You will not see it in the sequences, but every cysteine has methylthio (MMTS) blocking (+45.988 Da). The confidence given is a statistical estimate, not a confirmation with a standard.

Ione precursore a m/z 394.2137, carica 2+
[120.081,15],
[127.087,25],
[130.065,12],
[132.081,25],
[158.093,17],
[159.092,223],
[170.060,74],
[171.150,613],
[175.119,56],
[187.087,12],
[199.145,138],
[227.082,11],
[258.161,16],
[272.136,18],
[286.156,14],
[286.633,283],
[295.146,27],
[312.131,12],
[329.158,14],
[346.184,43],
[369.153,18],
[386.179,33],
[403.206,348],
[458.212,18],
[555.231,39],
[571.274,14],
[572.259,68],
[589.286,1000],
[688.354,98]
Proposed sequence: VVWGGNR (0.99)
Modifications: none; Molecular formula: C35H54N12O9; Theoretical neutral mass: 786.4137 Da; Error: -1.0 ppm; Bond coverage: 5 of 6; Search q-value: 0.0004; Measured neutral mass: 786.413 Da; Peptide ends: one end was not made by the enzyme; Stretches of unproven order: G5-N6
Annotation: 589.286 [y5], 171.150 [a2], 403.206 [y4], 286.633 [y5-NH3^2], 159.092 [immonium W], 199.145 [b2], 688.354 [y6], 572.259 [y5-NH3], 175.119 [y1], 346.184 [y3], 386.179 [y4-NH3], 295.146 [y5^2], 272.136 [y2-NH3], 158.093 [y1-NH3], 258.161 [internal VW-CO], 329.158 [y3-NH3], 286.156 [internal VW]

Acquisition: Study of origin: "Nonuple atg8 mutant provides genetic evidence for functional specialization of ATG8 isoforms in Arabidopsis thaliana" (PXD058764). Source species: Arabidopsis thaliana. Experimental condition: strain: Col-0; material: seedlings, 7-day-old; extract: streptavidin pull-down of biotinylated proteins, on-bead trypsin digest. Enzyme: trypsin. Spectra were acquired by HCD fragmentation; the instrument was Orbitrap Exploris 480.